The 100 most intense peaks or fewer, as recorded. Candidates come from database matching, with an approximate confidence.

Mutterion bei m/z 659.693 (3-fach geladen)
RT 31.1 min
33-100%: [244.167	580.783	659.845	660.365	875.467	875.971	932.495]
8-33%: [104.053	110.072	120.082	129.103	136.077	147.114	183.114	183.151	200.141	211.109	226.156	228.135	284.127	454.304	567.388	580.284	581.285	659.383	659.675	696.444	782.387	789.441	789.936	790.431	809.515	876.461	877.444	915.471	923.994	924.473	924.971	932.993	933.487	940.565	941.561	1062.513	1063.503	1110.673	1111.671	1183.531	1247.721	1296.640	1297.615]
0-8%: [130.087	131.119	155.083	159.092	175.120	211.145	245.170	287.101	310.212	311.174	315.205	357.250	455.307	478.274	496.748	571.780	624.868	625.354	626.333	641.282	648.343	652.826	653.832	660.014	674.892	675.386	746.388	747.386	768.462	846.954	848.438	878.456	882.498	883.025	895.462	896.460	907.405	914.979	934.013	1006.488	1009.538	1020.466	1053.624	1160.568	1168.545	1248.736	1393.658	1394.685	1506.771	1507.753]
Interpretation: LNGDTQTHGIMIELPLPK - very high
Molecular formula: C87H145N23O27S
Calculated monoisotopic mass: 1976.0401 Da
Share of listed intensity explained: 43%
Cleavages seen: 14 of 17
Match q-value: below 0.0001
Source protein: Bifunctional protein FolD (folD, A0A8S0WGR9)
Species: Acididesulfobacillus acetoxydans
Fragment assignments: {"244.167": "y(2)", "875.467": "y(16)^2", "875.971": "y(16)^2+i", "932.495": "y(17)^2", "932.993": "y(17)^2+i", "454.304": "y(4)", "228.135": "b(2)", "129.103": "y(1)-H2O", "933.487": "y(17)^2+2i", "211.109": "b(2)-NH3", "940.565": "y(8)", "1110.673": "y(10)", "789.936": "y(14)^2+i", "147.114": "y(1)", "789.441": "y(14)^2", "567.388": "y(5)", "110.072": "immonium H", "809.515": "y(7)", "1111.671": "y(10)+i", "226.156": "y(2)-H2O", "790.431": "y(14)^2+2i", "1247.721": "y(11)", "941.561": "y(8)+i", "200.141": "a(2)", "104.053": "immonium M", "455.307": "y(4)+i", "245.170": "y(2)+i", "130.087": "y(1)-NH3", "907.405": "b(9)-NH3", "1393.658": "b(13)-NH3", "1020.466": "b(10)-NH3", "357.250": "y(3)", "1168.545": "b(11)", "846.954": "y(15)^2", "674.892": "y(12)^2", "287.101": "internal NGD"}

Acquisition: Material from Acididesulfobacillus acetoxydans was analysed. Conditions of this sample: strain: DSM 29876; material: cells; medium: anoxic basal medium with glycerol and yeast extract; time: mid-exponential phase; treatment: nitrate as electron acceptor (20 mM nitrate). Proteins were digested with trypsin. MS/MS on Orbitrap Exploris 480, fragmentation by HCD.